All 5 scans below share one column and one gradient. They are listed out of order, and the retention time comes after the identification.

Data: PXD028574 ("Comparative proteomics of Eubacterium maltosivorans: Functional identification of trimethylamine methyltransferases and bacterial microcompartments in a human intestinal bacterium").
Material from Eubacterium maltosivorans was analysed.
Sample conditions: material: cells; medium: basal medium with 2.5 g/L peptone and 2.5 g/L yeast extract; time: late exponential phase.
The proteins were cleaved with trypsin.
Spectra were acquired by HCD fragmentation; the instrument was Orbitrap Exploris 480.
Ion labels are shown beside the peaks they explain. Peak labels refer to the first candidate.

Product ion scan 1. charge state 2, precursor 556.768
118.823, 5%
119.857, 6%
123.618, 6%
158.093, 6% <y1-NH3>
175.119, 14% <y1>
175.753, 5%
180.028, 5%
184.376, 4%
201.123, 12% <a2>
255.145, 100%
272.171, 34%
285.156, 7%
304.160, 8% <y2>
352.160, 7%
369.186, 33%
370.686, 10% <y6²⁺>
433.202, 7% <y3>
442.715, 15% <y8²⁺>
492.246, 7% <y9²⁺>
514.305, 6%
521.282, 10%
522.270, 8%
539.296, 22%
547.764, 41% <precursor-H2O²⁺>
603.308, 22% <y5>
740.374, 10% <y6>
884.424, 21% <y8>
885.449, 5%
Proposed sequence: EVGSHGIEER [99%]
RT (min): 5.3

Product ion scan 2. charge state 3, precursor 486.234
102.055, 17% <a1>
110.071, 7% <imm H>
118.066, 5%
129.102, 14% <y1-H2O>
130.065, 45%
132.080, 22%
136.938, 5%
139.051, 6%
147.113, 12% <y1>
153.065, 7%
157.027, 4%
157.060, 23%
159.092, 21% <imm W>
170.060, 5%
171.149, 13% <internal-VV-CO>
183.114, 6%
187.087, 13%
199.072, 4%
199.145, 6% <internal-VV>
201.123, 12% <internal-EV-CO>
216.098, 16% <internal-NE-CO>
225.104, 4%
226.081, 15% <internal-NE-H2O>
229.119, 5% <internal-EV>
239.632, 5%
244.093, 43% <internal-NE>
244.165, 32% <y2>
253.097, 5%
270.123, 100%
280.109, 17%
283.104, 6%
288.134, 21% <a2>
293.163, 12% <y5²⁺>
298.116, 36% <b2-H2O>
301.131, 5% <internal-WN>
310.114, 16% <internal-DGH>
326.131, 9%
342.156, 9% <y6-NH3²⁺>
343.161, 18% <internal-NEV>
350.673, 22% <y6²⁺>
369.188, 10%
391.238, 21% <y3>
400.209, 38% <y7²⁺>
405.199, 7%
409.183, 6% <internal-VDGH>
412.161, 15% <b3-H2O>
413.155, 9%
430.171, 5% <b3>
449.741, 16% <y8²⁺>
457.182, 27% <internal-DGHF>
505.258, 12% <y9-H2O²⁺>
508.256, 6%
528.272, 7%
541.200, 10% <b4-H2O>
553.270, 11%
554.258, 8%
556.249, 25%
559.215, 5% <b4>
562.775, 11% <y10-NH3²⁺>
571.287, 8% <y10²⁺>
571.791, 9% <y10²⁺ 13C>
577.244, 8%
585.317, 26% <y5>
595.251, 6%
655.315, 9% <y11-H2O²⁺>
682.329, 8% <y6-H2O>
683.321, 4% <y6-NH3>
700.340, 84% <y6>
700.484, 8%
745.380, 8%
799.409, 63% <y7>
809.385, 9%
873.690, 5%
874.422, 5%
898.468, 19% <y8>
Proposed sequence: EWNEVVDGHFPK [99%]
RT (min): 25.3

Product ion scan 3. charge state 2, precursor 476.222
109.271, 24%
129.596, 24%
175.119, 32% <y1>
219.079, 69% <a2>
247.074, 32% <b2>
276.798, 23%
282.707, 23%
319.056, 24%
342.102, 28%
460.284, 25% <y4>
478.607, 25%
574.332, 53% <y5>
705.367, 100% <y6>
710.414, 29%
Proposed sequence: DMMNTLAR [99%]
RT (min): 17.6

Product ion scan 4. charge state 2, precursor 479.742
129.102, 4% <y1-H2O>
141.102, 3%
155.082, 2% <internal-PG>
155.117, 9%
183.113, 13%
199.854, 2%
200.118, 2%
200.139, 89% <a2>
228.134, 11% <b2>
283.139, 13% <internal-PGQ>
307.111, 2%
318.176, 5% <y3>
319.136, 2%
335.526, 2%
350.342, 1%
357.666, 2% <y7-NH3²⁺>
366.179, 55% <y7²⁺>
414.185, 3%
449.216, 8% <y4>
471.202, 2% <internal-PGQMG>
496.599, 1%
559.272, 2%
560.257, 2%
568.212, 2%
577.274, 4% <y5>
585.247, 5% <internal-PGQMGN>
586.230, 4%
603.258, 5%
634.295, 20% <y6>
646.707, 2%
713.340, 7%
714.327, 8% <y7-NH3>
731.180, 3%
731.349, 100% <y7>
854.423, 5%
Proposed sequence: NLPGQMGNK [99%]
RT (min): 8.7

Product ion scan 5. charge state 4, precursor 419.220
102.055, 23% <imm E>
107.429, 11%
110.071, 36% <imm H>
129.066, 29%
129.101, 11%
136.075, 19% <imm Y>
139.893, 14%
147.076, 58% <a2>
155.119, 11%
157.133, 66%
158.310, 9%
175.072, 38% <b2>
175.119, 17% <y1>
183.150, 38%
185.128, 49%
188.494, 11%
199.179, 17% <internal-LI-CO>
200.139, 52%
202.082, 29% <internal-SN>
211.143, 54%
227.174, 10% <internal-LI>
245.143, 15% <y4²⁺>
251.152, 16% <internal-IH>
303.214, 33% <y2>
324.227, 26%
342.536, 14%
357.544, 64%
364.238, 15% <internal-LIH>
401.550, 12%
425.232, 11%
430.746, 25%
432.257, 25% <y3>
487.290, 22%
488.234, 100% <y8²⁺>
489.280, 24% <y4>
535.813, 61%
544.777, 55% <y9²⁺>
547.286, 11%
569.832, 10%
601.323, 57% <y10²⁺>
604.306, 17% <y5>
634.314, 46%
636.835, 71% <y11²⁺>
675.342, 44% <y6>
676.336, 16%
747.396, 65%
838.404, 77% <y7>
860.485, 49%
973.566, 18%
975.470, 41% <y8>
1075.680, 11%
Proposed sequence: SSNIALIHYADGEKR [99%]
Probable second peptide in the scan: LAPLIISDERK (3+, m/z 418.92): 185.128 -> b2, 547.286 -> y4, 634.314 -> y5, 747.396 -> y6, 860.485 -> y7, 973.566 -> y8
RT (min): 21.6